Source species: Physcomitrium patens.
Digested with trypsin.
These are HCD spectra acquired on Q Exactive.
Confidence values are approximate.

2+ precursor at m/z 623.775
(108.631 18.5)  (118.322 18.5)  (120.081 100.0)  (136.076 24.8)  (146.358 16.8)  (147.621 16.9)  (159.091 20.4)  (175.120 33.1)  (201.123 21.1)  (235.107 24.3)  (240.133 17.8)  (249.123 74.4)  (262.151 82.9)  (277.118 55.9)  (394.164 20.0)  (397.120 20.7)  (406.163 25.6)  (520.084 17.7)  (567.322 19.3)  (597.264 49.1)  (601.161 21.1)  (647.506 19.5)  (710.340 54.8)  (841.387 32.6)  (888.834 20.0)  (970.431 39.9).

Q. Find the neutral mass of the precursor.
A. That works out to 1245.535 Da: (m/z − 1.00728) × 2.

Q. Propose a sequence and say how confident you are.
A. FEEMLYGDSR
Probability correct: 0.99

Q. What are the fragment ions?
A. 120.08 [imm F] | 136.08 [imm Y] | 175.12 [y1] | 249.12 [a2] | 262.15 [y2] | 277.12 [b2] | 406.16 [b3] | 597.26 [y5] | 710.34 [y6] | 841.39 [y7] | 970.43 [y8]

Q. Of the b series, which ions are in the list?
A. b2 and b3.

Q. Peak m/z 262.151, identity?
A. The peak at m/z 262.151 comes from y2, that is, the last 2 residues (SR), charge 1+.

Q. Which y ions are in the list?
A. y1, y2, y5, y6, y7 and y8.